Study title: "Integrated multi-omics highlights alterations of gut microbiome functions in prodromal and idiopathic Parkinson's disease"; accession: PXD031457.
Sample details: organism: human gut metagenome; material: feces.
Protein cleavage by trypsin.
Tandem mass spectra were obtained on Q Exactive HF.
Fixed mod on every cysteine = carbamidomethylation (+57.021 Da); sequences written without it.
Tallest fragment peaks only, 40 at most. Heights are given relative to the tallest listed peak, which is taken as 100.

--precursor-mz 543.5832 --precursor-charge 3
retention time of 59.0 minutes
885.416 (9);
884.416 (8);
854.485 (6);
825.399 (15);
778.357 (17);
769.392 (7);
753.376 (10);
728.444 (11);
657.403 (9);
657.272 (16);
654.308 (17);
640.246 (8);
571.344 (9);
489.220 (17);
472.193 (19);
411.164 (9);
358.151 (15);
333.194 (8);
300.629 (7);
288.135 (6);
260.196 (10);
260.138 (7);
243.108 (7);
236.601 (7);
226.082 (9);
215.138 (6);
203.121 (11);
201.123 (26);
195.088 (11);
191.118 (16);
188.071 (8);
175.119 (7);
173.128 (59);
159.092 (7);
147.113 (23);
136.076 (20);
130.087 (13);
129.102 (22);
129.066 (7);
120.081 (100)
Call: HGYNQGFGTDEYLK
Conf.: 99%
Could also be: n/a
Modifications: none
Mass error: +0.7 ppm
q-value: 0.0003
Precursor neutral mass: 1627.728 Da
Order not shown by the fragments: H1-G2, G8-Y12
Matched peaks:
- imm(F), 120.081
- y1-H2O, 129.102
- y1-NH3, 130.087
- imm(Y), 136.076
- y1, 147.113
- b2, 195.088
- b4++, 236.601
- int. NQ, 243.108
- y2, 260.196
- b5++, 300.629
- b3, 358.151
- b4, 472.193
- b6-NH3, 640.246
- b6, 657.272
- y7, 825.399